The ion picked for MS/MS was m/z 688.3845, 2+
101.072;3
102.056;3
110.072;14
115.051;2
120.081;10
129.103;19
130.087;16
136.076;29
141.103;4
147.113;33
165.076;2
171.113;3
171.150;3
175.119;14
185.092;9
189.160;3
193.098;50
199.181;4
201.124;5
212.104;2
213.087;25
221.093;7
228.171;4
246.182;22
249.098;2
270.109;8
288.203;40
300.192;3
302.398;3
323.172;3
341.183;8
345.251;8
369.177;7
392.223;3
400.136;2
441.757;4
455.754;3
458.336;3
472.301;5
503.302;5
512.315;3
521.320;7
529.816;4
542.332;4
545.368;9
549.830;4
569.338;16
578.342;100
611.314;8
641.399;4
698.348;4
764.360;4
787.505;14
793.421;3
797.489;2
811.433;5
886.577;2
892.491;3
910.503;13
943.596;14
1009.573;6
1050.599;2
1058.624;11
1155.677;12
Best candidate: GYPDGVK[+114.0429]SIVVK
Probability correct: 0.99
Other candidates: -
Formula: C62H102N16O19; Calculated mass: 1374.7507 Da; Mass error: +2.7 ppm; Matched intensity: 69%; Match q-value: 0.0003; Source protein: Transducin-like enhancer protein 6 (TLE6, Q9H808); Location: 419-430; Taxon: Homo sapiens; Observed mass: 1374.754 Da
Fragment matches:
147.113	y1
246.182	y2
345.251	y3
458.336	y4
545.368	y5
787.505	y6
886.577	y7
943.596	y8
472.301	y8^2+
1058.624	y9
529.816	y9^2+
1155.677	y10
578.342	y10^2+
221.093	b2
129.103	y1-18
130.087	y1-17
228.171	y2-18
569.338	y10-18^2+
193.098	a2
185.092	internal PD-28
201.124	internal SI
213.087	internal PD
270.109	internal PDG
300.192	internal SIV
369.177	internal PDGV
542.332	internal VK[+114.0429]SI
611.314	internal PDGVK[+114.0429]
698.348	internal PDGVK[+114.0429]S
136.076	imm. Y

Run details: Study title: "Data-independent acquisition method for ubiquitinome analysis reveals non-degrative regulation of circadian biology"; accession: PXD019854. The sample comes from Homo sapiens. Experimental condition: strain: U2OS; material: cells; treatment: MG132 (proteasome inhibitor); dose: 10 µM; time: 4 h; medium: DMEM with 10% fetal bovine serum; extract: diGly (K-ε-GG) antibody enrichment; fraction: pool P2. Digest: trypsin. Recorded with HCD fragmentation (instrument: Q Exactive).